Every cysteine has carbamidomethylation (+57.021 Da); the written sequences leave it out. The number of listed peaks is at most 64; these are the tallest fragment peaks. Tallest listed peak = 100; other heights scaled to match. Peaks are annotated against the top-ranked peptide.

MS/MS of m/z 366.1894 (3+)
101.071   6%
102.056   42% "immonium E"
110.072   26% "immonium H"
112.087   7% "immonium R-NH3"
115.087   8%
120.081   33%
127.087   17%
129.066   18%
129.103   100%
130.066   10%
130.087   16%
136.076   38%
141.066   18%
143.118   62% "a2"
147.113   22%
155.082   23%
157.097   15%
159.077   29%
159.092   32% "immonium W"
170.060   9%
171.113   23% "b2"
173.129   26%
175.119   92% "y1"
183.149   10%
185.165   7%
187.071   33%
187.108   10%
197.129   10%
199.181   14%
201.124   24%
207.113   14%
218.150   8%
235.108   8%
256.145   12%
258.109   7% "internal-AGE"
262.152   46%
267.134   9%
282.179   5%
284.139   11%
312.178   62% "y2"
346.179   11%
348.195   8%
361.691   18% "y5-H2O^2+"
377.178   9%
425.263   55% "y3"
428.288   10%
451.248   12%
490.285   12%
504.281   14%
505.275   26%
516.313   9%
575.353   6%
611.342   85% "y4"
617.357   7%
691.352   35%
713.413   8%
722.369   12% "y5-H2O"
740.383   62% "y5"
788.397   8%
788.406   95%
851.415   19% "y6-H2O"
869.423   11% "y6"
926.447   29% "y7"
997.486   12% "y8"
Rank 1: VAGEEWLHR
Probability correct: 0.99
Mods: none | Monoisotopic mass: 1095.5461 Da | Precursor mass error: +0.2 ppm | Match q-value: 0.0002 | Protein match: Major vault protein (Tb927.5.4460, Q57Z03) | Residues: 192-200 | Protein's organism: Trypanosoma brucei | Order not fixed by the main ion series: none

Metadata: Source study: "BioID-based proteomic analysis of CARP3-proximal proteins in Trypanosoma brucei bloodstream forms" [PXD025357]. The sample material stems from Trypanosoma brucei. The study asks which proteins lie close to the flagellar tip protein CARP3, which is needed for social motility and tsetse fly salivary gland colonization in Trypanosoma brucei. The sample: material: cells; time: bloodstream form. The proteins had been digested by trypsin. The mass spectrometer used for acquisition was Q Exactive. Charge deconvolution was applied to those fragments whose charge was readable.